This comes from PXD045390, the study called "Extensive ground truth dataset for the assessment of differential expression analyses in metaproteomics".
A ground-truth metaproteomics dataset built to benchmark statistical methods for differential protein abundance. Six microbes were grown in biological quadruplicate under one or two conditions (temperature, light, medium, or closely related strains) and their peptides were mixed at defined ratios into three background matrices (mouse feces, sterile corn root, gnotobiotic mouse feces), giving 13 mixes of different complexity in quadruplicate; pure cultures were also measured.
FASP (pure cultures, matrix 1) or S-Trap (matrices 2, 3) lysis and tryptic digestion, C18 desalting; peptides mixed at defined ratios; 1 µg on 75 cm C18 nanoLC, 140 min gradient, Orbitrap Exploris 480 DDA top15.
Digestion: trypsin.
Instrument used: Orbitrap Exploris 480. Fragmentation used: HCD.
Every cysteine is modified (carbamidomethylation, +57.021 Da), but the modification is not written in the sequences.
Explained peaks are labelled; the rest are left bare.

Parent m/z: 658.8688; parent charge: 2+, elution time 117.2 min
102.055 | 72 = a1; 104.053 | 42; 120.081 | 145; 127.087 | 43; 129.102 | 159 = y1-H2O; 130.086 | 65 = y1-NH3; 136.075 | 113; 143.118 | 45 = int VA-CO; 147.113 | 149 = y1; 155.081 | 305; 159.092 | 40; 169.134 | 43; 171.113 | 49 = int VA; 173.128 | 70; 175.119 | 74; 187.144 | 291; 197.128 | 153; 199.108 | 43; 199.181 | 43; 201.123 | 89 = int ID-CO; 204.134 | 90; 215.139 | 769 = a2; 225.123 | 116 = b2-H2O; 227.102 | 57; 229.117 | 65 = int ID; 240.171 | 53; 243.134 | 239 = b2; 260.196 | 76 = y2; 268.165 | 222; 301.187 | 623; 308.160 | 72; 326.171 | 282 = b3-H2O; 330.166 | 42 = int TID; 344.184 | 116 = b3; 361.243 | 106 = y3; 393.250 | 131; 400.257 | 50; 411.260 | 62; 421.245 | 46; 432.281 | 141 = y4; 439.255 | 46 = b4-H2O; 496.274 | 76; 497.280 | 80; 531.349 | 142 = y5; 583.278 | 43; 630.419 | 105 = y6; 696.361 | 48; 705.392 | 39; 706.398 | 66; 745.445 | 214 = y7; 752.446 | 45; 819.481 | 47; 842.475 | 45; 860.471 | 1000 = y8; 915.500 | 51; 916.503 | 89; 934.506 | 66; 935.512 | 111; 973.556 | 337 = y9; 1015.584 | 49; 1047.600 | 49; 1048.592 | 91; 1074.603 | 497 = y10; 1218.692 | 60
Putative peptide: ELTIDDVVATLK
Probability: 0.99
Next best: -
Elemental formula: C58H101N13O21; Calculated monoisotopic mass: 1315.7235 Da; Mass error: -0.3 ppm; Bonds covered: 10 of 11; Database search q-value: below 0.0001; Residues the ladder does not order: E1-L2